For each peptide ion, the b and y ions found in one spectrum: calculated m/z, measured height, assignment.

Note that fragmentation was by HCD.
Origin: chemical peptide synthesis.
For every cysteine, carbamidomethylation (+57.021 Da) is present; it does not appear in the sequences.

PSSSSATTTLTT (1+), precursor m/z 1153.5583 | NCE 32
185.09/51 b2
221.11/10 y2
272.12/41 b3
334.20/3 y3
359.16/49 b4
446.19/34 b5
517.23/93 b6
618.27/100 b7
637.34/5 y6
719.32/47 b8
820.37/42 b9
933.45/32 b10
1034.50/17 b11

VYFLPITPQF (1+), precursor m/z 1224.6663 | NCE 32
263.14/53 b2
294.14/10 y2
391.20/100 y3
410.21/69 b3
492.25/31 y4
523.29/9 b4
620.34/10 b5
702.38/34 y6
733.43/2 b6
815.47/4 y7
834.48/3 b7

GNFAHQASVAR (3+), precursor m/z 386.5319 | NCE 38
172.07/31 b2
175.12/100 y1
246.16/64 y2
345.22/39 y3
384.71/25 y7²⁺
420.23/3 y8²⁺
432.26/64 y4
503.29/83 y5
527.24/8 b5
631.35/100 y6
768.41/14 y7
839.45/3 y8

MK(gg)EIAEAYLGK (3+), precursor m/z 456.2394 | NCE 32
147.11/24 y1
204.13/100 y2
240.64/5 y4²⁺
276.16/2 y5²⁺
317.22/77 y3
374.19/17 b2
408.70/3 b6²⁺
480.28/58 y4
503.23/45 b3
551.32/69 y5
616.31/35 b4
618.34/5 y10²⁺
680.36/56 y6
687.35/30 b5
751.40/25 y7
816.39/12 b6
864.48/4 y8
887.43/4 b7
993.53/2 y9

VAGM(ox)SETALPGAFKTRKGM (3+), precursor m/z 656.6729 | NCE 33
150.06/6 y1
171.11/31 b2
228.13/28 b3
375.17/8 b4
434.25/5 y7²⁺
498.28/7 y9²⁺
546.80/88 y10²⁺
592.32/11 y5
603.34/16 y11²⁺
638.86/16 y12²⁺
689.39/37 y13²⁺
720.42/9 y6
753.91/25 y14²⁺
797.42/59 y15²⁺
867.49/28 y7
899.45/23 y17²⁺
934.97/12 y18²⁺
938.52/4 y8
995.55/12 y9
1092.60/100 y10
1205.68/7 y11
1276.72/4 y12

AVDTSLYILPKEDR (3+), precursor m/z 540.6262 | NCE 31
171.11/37 b2
175.12/15 y1
286.14/10 b3
290.15/10 y2
322.67/6 y5²⁺
379.21/5 y6²⁺
419.19/2 y3
435.76/3 y7²⁺
517.29/20 y8²⁺
547.28/3 y4
573.83/13 y9²⁺
617.35/17 y10²⁺
644.34/100 y5
667.87/18 y11²⁺
725.38/42 y12²⁺
757.42/63 y6
774.92/2 y13²⁺
870.50/57 y7
1033.57/48 y8
1146.65/7 y9
1233.68/5 y10

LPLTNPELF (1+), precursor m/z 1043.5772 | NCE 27
211.14/15 b2
279.17/11 y2
505.27/72 y4
539.32/100 b5
619.31/15 y5
765.41/62 b7
878.50/55 b8
930.49/17 y8

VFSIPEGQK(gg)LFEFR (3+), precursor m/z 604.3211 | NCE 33
175.12/3 y1
247.14/8 b2
322.19/6 y2
334.18/6 b3
451.23/4 y3
477.26/1 y6²⁺
541.29/1 y7²⁺
569.80/3 y8²⁺
598.30/10 y4
634.33/1 y9²⁺
682.85/100 y10²⁺
711.38/9 y5
739.39/6 y11²⁺
856.44/1 y13²⁺
953.52/7 y6
1081.58/2 y7
1138.60/14 y8
1267.64/5 y9
1364.70/13 y10

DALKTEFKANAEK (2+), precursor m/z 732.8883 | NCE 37
147.11/56 y1
187.07/77 b2
300.16/18 b3
347.19/16 y3
428.25/8 b4
461.24/44 y4
467.26/11 b8²⁺
529.30/18 b5
532.27/66 y5
583.31/22 y10²⁺
658.34/12 b6
660.37/37 y6
807.44/33 y7
936.48/42 y8
1037.53/100 y9
1165.62/32 y10

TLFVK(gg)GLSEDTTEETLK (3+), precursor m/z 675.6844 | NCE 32
147.11/19 y1
215.14/100 b2
260.20/14 y2
361.24/23 y3
362.21/31 b3
461.28/4 b4
490.29/29 y4
703.41/3 b5
720.38/38 y6
782.89/65 y13²⁺
821.43/43 y7
832.42/16 y14²⁺
905.96/13 y15²⁺
936.45/58 y8
1065.49/26 y9
1152.53/67 y10
1265.61/18 y11
1322.63/82 y12
1564.77/7 y13